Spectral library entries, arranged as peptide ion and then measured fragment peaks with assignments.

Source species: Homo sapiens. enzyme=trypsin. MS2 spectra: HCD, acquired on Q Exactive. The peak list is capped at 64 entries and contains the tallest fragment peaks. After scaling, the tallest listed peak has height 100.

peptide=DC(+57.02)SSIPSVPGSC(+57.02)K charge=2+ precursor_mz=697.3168
> 104.054 5
> 110.073 20
> 120.082 13
> 129.104 32 (y1-H2O)
> 130.088 10 (y1-NH3)
> 131.120 8
> 133.063 15
> 147.115 21 (y1)
> 152.059 6
> 166.063 11
> 175.121 5
> 181.111 20
> 192.079 22
> 209.106 89
> 226.123 8
> 242.154 8
> 244.137 5
> 247.078 6
> 248.074 10 (a2)
> 261.158 12
> 272.090 15
> 276.069 35 (b2)
> 280.144 19
> 345.088 6 (b3-H2O)
> 363.099 8 (b3)
> 408.232 10
> 409.227 9
> 414.113 31
> 420.159 6
> 432.124 42 (b4-H2O)
> 450.131 6 (b4)
> 517.209 5
> 523.259 8
> 524.232 9
> 525.221 6
> 530.247 8 (y5-H2O)
> 545.207 9 (b5-H2O)
> 548.257 98 (y5)
> 598.351 10
> 601.343 9
> 637.301 6
> 638.306 6
> 647.328 7 (y6)
> 661.308 15
> 679.319 12
> 680.353 6
> 681.365 5
> 688.343 6
> 756.352 7
> 826.488 11
> 831.414 100 (y8)
> 837.459 5
> 944.496 5 (y9)
> 984.460 7
> 985.430 10
> 1020.507 5
> 1031.526 5 (y10)
> 1113.527 8
> 1114.504 5
> 1118.572 7 (y11)
> 1151.596 12
> 1183.606 6
> 1184.552 25
> 1185.525 12
Posterior probability: 99%

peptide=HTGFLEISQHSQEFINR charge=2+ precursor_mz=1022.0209
> 145.052 45
> 163.062 68
> 168.067 20
> 175.121 31 (y1)
> 204.089 74
> 212.484 20
> 239.118 44 (b2)
> 301.139 18
> 349.175 21
> 367.133 23
> 385.141 31
> 403.150 15
> 443.201 23 (b4)
> 456.217 22
> 466.210 15
> 477.240 20
> 484.213 29
> 502.221 15
> 556.283 19 (b5)
> 576.304 16
> 685.337 29 (b6)
> 705.360 21
> 739.343 19 (b13-NH3++)
> 798.412 38 (b7)
> 806.425 20 (y6)
> 807.406 15
> 865.383 48
> 881.475 17
> 893.443 21 (y7)
> 894.451 22 (y15-NH3++)
> 902.956 28 (y15++)
> 908.440 23
> 909.458 49
> 953.474 40 (y16++)
> 966.478 20
> 978.461 24
> 987.481 19
> 995.494 19 (b9-H2O)
> 1004.492 80
> 1004.975 24
> 1005.481 34
> 1013.003 100 (precursor-H2O++)
> 1019.490 15
> 1030.505 38 (y8)
> 1065.477 28
> 1066.461 19
> 1158.563 18 (y9)
> 1180.516 44
> 1245.602 78 (y10)
> 1327.623 55
> 1328.566 29
> 1358.682 40 (y11)
> 1359.661 28
> 1455.673 25
> 1456.592 17
> 1487.716 41 (y12)
> 1489.616 15
> 1542.657 100
> 1544.540 17
> 1600.855 20
> 1601.793 18
> 1641.776 18 (b14)
> 1804.861 33
> 1805.896 24
Posterior probability: 99%